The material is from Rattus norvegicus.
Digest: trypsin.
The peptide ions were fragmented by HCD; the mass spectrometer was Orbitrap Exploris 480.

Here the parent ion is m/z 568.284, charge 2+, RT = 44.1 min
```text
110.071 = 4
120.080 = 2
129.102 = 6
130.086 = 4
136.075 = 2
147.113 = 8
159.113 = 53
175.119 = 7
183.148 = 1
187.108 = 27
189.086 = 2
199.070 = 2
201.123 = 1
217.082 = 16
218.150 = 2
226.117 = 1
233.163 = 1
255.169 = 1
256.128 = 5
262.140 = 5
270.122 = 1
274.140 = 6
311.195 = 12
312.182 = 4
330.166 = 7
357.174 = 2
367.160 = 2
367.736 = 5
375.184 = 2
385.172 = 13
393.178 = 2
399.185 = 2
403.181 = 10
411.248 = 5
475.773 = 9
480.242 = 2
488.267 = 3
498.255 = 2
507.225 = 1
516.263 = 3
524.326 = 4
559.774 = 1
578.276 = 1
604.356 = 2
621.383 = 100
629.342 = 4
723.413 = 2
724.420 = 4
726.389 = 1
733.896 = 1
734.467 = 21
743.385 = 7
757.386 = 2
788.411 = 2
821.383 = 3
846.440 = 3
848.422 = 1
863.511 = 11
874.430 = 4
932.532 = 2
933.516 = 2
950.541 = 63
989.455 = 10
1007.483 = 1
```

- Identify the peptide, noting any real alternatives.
  MRDILNMDK [secure]

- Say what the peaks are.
  y1-H2O at 129.102 | y1-NH3 at 130.086 | y1 at 147.113 | y2 at 262.140 | a3 at 375.184 | b3-H2O at 385.172 | y3 at 393.178 | b3 at 403.181 | a4 at 488.267 | b4-H2O at 498.255 | y4 at 507.225 | b4 at 516.263 | precursor-NH3(2+) at 559.774 | b5 at 629.342 | b6 at 743.385 | y7 at 848.422 | b7 at 874.430 | b8 at 989.455
Probably co-isolated: SVSELPIVHR (2+), giving y1 at 175.119 | b2 at 187.108 | b3 at 274.140 | y3 at 411.248 | y5 at 621.383 | y6 at 734.467 | y7 at 863.511 | y8 at 950.541